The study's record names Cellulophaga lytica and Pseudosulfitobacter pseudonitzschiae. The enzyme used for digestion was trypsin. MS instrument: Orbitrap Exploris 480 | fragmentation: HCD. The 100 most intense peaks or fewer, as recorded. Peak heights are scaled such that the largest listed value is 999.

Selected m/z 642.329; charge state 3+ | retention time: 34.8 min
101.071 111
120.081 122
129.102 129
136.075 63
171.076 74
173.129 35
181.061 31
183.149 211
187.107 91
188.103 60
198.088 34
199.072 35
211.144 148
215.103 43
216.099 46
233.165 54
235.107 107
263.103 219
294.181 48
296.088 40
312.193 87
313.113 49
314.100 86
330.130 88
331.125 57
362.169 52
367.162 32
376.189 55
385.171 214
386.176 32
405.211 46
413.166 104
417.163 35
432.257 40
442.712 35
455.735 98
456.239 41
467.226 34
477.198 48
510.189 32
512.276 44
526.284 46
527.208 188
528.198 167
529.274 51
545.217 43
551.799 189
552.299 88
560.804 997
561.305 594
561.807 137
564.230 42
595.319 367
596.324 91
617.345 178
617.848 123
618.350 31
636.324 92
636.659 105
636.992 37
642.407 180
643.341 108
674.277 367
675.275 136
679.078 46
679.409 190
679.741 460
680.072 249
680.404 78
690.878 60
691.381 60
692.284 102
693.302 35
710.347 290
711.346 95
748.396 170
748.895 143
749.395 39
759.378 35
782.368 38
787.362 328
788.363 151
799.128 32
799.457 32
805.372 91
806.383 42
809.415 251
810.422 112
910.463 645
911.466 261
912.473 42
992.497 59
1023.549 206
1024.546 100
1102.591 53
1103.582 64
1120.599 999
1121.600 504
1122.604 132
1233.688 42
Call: QSDVDFLPLTVDYREK [confident, 99%]
Modifications: none | Calculated monoisotopic mass: 1923.9578 Da | Explained intensity: 83% | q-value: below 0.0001 | Order not shown by the fragments: Q1-S2, R14-K16
Assigned peaks:
- a1, 101.071
- immonium F, 120.081
- y1-H2O, 129.102
- immonium Y, 136.075
- int. LP-CO, 183.149
- int. DV-CO, 187.107
- a2, 188.103
- b2-H2O, 198.088
- b2-NH3, 199.072
- int. LP, 211.144
- int. DV, 215.103
- b2, 216.099
- int. DF-CO, 235.107
- int. DF, 263.103
- int. PLT-H2O, 294.181
- int. PLT, 312.193
- b3-H2O, 313.113
- b3-NH3, 314.100
- int. DVD, 330.130
- b3, 331.125
- int. VDF, 362.169
- int. DFL, 376.189
- y6²⁺, 405.211
- b4-NH3, 413.166
- int. SDVD, 417.163
- y3, 432.257
- y7²⁺, 455.735
- y7²⁺ iso1, 456.239
- int. DVDF, 477.198
- y8²⁺, 512.276
- int. PLTVD, 526.284
- b5-H2O, 527.208
- b5-NH3, 528.198
- b5, 545.217
- y9-H2O²⁺, 551.799
- y9-H2O²⁺ iso1, 552.299
- y9²⁺, 560.804
- y9²⁺ iso1, 561.305
- y9²⁺ iso2, 561.807
- y4, 595.319
- y4 iso1, 596.324
- y10²⁺, 617.345
- y10²⁺ iso1, 617.848
- y10²⁺ iso2, 618.350
- precursor-H2O³⁺, 636.324
- precursor-H2O³⁺ iso1, 636.659
- precursor-H2O³⁺ iso2, 636.992
- b6-H2O, 674.277
- b6-H2O iso1, 675.275
- y11²⁺, 690.878
- y11²⁺ iso1, 691.381
- b6, 692.284
- y5, 710.347
- y5 iso1, 711.346
- y12²⁺, 748.396
- y12²⁺ iso1, 748.895
- y12²⁺ iso2, 749.395
- b7-H2O, 787.362
- b7-H2O iso1, 788.363
- b7, 805.372
- y6, 809.415
- y6 iso1, 810.422
- y7, 910.463
- y7 iso1, 911.466
- y7 iso2, 912.473
- y8, 1023.549
- y8 iso1, 1024.546
- y9-H2O, 1102.591
- y9-NH3, 1103.582
- y9, 1120.599
- y9 iso1, 1121.600
- y9 iso2, 1122.604
- y10, 1233.688